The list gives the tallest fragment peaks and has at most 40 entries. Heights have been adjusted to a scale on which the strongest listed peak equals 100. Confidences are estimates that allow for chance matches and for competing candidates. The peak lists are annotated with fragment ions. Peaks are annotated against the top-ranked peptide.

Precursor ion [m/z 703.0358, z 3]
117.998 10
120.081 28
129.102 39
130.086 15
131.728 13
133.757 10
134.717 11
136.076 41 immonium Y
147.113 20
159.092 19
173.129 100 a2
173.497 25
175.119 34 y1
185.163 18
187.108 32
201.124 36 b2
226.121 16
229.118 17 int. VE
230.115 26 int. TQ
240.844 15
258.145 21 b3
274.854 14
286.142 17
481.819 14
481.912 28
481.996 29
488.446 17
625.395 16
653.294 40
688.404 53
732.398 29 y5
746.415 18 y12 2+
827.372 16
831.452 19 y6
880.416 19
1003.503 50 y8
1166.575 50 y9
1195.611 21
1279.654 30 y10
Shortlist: {"SLGETQLVLYGDVEELK(+58.01)R": "favoured, 70%"}

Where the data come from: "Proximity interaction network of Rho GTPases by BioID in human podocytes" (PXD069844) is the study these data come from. organism=Homo sapiens. Sample conditions: material: immortalized podocytes, streptavidin pulldown; treatment: BioID bait Cdc42; genotype: wild type. Proteolysis was carried out with trypsin. The spectra were recorded on Orbitrap Fusion.